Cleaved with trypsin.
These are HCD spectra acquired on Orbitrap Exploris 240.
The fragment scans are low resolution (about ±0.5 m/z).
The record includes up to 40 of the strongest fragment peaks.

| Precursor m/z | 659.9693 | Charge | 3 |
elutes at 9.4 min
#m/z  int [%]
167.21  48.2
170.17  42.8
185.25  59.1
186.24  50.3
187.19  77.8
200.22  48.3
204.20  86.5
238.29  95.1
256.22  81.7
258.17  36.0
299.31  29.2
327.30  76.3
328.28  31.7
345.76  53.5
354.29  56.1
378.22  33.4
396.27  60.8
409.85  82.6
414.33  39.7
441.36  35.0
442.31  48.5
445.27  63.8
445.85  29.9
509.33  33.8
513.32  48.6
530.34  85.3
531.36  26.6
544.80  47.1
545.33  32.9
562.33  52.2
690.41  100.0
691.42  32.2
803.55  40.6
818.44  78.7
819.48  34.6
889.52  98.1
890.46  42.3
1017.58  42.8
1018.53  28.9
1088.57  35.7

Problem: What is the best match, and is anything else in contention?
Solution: M(ox)REEQQAQATTSAPSAANA
Confidence: very strong, 99%

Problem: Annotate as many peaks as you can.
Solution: 690.41 is b5, 889.52 is b7, 204.20 is y2, 530.34 is y6, 409.85 is b6²⁺, 818.44 is b6, 445.27 is b7²⁺, 345.76 is b5²⁺, 562.33 is b4, 544.80 is b9²⁺, 1017.58 is b8, 1088.57 is b9, 819.48 is b6 iso1, 509.33 is b8²⁺, 691.42 is b5 iso1, 1018.53 is b8 iso1, 531.36 is y6 iso1

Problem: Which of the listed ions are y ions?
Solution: y2 and y6.

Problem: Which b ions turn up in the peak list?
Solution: b4, b5, b6, b7, b8 and b9.

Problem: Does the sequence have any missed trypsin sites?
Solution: The chain stayed uncut after R2, which makes 1.

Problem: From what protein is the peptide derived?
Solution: 60S ribosomal protein L3 (LOC552445, A0A7M7TG21), residues 397 to 415.